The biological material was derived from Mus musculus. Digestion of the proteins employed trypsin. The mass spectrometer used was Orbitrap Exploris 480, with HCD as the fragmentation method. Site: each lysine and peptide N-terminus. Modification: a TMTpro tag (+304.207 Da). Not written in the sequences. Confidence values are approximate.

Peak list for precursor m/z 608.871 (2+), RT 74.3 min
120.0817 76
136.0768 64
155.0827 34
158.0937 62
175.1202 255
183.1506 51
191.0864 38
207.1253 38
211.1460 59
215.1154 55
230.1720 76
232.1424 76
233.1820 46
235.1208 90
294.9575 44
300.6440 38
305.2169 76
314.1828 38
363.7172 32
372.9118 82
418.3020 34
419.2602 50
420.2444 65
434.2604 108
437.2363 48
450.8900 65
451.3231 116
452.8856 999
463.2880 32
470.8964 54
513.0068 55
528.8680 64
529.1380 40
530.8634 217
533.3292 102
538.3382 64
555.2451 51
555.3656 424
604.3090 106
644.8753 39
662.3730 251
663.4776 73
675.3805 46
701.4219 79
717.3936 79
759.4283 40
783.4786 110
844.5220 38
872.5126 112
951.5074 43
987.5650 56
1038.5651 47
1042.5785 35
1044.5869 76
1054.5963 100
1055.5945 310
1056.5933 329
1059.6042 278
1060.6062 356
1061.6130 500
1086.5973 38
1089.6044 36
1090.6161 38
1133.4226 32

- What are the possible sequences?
  1) EVEPLLGR (confidence 99%)

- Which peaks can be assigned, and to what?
  y1-NH3 158.09
y1 175.12
y2-NH3 215.12
y2 232.14
whole tag 305.22
b1 434.26
b2 533.33
y5-NH3 538.34
y5 555.37
b3 662.37
b4 759.43
y7 783.48
a5 844.52
b5 872.51

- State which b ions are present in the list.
  b1, b2, b3, b4 and b5.

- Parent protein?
  DNA-directed RNA polymerase subunit (Polr3a, B2RXC6), residues 206 to 213.

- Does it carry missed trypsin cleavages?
  Count: 0.